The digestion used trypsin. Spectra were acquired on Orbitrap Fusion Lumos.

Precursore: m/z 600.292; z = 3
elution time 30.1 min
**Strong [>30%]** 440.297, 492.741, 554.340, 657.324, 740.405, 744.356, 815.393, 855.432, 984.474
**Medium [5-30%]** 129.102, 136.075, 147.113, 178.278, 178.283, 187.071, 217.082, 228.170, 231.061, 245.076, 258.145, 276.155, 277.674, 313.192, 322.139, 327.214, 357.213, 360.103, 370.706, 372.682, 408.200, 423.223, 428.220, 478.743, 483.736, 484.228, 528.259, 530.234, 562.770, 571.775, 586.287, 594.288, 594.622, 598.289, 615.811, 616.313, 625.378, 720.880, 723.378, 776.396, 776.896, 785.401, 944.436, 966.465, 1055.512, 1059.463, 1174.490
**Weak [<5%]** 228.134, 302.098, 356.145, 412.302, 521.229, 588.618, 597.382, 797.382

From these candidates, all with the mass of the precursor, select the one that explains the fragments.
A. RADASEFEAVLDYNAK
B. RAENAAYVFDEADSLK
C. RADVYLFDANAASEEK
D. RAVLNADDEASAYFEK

D fits best.

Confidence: confident
Annotation:
147.113  y1
276.155  y2
423.223  y3
586.287  y4
657.324  y5
744.356  y6
372.682  y6(2+)
815.393  y7
408.200  y7(2+)
944.436  y8
1059.463  y9
530.234  y9(2+)
1174.490  y10
327.214  b3
440.297  b4
554.340  b5
277.674  b5(2+)
625.378  b6
313.192  b6(2+)
740.405  b7
370.706  b7(2+)
855.432  b8
428.220  b8(2+)
984.474  b9
492.741  b9(2+)
1055.512  b10
528.259  b10(2+)
571.775  b11(2+)
129.102  y1-H2O
258.145  y2-H2O
797.382  y7-H2O
521.229  y9-H2O(2+)
723.378  b7-NH3
966.465  b9-H2O
483.736  b9-H2O(2+)
484.228  b9-NH3(2+)
562.770  b11-H2O(2+)
598.289  b12-H2O(2+)
412.302  a4
597.382  a6
594.288  prec-H2O(3+)
187.071  internal AD
217.082  internal DE-CO
228.134  internal LN
231.061  internal DD
245.076  internal DE
302.098  internal ADD
322.139  internal SAY
360.103  internal DDE
136.075  imm. Y
594.622  prec-H2O(3+) isotope